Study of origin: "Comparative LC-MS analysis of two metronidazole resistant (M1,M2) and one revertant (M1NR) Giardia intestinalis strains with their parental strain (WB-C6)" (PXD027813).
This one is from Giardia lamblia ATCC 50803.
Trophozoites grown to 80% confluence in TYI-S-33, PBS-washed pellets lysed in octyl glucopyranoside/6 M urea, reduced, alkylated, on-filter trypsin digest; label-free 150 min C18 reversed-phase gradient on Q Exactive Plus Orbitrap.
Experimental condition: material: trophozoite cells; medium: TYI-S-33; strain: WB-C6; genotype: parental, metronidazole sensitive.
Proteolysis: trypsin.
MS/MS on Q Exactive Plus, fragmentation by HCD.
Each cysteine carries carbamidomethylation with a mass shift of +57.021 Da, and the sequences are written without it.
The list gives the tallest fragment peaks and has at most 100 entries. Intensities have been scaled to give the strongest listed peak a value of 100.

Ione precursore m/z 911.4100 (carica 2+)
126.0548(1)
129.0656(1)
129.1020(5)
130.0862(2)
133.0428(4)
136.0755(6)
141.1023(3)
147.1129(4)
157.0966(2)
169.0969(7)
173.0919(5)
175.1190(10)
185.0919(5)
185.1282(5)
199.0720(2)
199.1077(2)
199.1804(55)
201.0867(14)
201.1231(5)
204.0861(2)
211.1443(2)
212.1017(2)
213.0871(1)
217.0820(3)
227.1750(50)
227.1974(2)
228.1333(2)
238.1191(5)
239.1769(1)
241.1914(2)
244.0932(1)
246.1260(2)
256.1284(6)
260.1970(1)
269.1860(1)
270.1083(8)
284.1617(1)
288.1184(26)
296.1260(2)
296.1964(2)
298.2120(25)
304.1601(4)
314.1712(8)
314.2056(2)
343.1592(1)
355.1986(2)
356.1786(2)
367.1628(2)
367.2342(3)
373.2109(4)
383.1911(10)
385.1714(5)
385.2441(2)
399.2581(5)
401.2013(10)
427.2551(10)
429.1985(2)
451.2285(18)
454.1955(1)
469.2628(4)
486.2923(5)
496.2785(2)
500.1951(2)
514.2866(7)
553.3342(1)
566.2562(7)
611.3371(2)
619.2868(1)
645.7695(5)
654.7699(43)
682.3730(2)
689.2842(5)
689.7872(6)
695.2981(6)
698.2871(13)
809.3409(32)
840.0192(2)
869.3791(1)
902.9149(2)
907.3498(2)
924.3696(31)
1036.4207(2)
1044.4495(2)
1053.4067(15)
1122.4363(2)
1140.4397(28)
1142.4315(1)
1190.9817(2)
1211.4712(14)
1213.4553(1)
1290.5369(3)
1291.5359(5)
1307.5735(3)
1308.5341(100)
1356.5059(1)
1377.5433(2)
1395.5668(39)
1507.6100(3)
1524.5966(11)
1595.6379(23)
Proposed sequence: LIAESPASEN[+0.9840]NEDFER (secure, 98%)
PTMs: deamidation on N10
Calculated mass: 1820.8065 Da
Error: -0.6 ppm
Matched intensity: 86%
Bond coverage: 14 of 15
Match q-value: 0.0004
From protein: Uncharacterized protein (GL50803_0017249, A8BAF5)
Location: 375-390
Organism: Giardia intestinalis
Residues whose order the peaks leave open: none
Fragment annotation: 175.1190 y1 | 304.1601 y2 | 451.2285 y3 | 566.2562 y4 | 695.2981 y5 | 809.3409 y6 | 924.3696 y7 | 1053.4067 y8 | 1140.4397 y9 | 1211.4712 y10 | 1308.5341 y11 | 654.7699 y11(2+) | 1395.5668 y12 | 698.2871 y12(2+) | 1524.5966 y13 | 1595.6379 y14 | 227.1750 b2 | 298.2120 b3 | 427.2551 b4 | 514.2866 b5 | 611.3371 b6 | 682.3730 b7 | 907.3498 y7-NH3 | 1122.4363 y9-H2O | 1290.5369 y11-H2O | 645.7695 y11-H2O(2+) | 1377.5433 y12-H2O | 689.2842 y12-H2O(2+) | 496.2785 b5-H2O | 199.1804 a2 | 399.2581 a4 | 486.2923 a5 | 141.1023 PA-CO internal | 157.0966 SP-CO internal | 169.0969 PA internal | 173.0919 AE-CO internal | 185.0919 SP internal | 185.1282 IA internal | 199.0720 ES-H2O internal | 201.0867 AE internal | 217.0820 ES internal | 238.1191 SPA-H2O internal | 244.0932 NE internal | 256.1284 SPA internal | 270.1083 AES-H2O internal | 288.1184 AES internal | 314.1712 IAE internal | 343.1592 SPAS internal | 385.1714 AESP internal | 401.2013 IAES internal | 500.1951 PASEN[+0.9840] internal | 689.7872 y12-H2O(2+) 13C